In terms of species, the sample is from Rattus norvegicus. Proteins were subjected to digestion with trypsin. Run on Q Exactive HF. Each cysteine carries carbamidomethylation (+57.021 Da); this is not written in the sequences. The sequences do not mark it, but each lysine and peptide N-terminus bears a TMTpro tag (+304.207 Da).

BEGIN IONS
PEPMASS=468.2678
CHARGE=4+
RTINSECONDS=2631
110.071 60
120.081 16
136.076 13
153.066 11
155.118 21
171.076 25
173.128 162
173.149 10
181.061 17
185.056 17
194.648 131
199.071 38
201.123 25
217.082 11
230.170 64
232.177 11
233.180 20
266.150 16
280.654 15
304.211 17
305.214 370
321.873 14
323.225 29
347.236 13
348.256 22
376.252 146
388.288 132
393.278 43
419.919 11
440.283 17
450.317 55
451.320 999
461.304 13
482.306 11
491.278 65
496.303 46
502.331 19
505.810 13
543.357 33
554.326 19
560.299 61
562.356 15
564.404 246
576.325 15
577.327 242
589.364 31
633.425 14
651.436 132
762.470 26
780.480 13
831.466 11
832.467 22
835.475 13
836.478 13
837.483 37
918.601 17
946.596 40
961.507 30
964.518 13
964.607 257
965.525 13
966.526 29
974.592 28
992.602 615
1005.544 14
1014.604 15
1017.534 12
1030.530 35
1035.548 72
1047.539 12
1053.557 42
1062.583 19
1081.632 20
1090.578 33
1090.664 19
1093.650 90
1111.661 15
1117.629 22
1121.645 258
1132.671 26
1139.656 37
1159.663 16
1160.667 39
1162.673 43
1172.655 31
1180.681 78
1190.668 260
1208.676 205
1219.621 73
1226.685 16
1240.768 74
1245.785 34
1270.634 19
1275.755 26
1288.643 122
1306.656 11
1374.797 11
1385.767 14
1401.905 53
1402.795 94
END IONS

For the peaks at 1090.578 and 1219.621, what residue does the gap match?
They sit 129.043 apart, and that matches glutamate (E) (residue mass 129.043).

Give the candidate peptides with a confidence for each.
ADS[+79.9663]KESLK (high)

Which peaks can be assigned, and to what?
m/z 451.32: y1+
m/z 992.60: b4-H3PO4+
m/z 305.21: intact tag
m/z 1121.65: b5-H3PO4+
m/z 564.40: y2+
m/z 1208.68: b6-H3PO4+
m/z 173.13: SL-CO internal
m/z 376.25: b1+
m/z 651.44: y3+
m/z 1288.64: b6-H2O+
m/z 1219.62: b5+
m/z 491.28: b2+
m/z 560.30: b3-H3PO4+
m/z 199.07: ES-H2O internal
m/z 1090.58: b4+
m/z 762.47: y4-H2O+
m/z 201.12: SL internal
m/z 348.26: a1+
m/z 1062.58: a4+
m/z 562.36: KE internal
m/z 633.43: y3-H2O+
m/z 780.48: y4+
m/z 1306.66: b6+
m/z 217.08: ES internal

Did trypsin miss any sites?
The number of missed sites is 1: after K4.

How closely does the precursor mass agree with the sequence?
Taking 468.2680 as the calculated m/z, the error equals -0.5 ppm.

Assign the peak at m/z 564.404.
The annotation at m/z 564.404 is y2+, which stands for the last 2 residues (LK), charge 1+.

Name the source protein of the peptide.
Microtubule-associated protein 1A (Map1a, P34926), residues 317 to 324 (not unique: other genes encoding it, 2).